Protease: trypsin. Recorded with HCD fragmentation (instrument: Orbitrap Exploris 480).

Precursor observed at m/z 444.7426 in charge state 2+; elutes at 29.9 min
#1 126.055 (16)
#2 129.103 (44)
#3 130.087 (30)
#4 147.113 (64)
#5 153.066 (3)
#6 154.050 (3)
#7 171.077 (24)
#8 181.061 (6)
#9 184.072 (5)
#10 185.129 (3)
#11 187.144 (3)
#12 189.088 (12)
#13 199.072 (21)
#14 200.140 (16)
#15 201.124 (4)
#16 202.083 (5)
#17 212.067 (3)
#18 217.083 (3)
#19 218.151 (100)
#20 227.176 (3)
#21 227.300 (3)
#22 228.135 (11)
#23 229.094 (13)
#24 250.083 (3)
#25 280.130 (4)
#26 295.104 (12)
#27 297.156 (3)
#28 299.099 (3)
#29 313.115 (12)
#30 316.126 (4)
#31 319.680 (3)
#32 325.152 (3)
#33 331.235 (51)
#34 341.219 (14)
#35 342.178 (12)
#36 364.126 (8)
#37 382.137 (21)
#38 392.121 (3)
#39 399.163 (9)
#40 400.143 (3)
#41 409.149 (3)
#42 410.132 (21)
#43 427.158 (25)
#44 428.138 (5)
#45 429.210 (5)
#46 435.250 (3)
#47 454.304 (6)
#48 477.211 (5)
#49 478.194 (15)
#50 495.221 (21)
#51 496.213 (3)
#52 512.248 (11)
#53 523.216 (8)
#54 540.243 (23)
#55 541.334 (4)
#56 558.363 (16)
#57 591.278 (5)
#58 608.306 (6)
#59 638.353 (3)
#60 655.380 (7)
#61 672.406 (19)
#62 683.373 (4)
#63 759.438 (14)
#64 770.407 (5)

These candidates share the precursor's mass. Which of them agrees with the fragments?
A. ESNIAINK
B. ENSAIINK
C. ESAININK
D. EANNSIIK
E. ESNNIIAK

ESNNIIAK, option E. Looking at matched b and y ions, we get 5 for A, 3 for B, 4 for C, 2 for D and 7 for E.

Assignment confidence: secure, 99%
Explained peaks:
m/z 218.15: y2
m/z 147.11: y1
m/z 331.24: y3
m/z 129.10: y1-18
m/z 130.09: y1-17
m/z 427.16: b4-18
m/z 540.24: b5-18
m/z 199.07: b2-18
m/z 672.41: y6
m/z 200.14: y2-18
m/z 558.36: y5
m/z 341.22: int. NII
m/z 759.44: y7
m/z 229.09: int. NN
m/z 313.12: b3-18
m/z 342.18: int. NNI
m/z 189.09: a2
m/z 228.14: int. NI
m/z 655.38: y6-17
m/z 184.07: int. SN-18
m/z 202.08: int. SN
m/z 429.21: int. SNNI
m/z 428.14: b4-17
m/z 541.33: y5-17
m/z 316.13: int. SNN
m/z 201.12: y2-17
m/z 217.08: b2
m/z 227.18: int. II
m/z 185.13: int. IA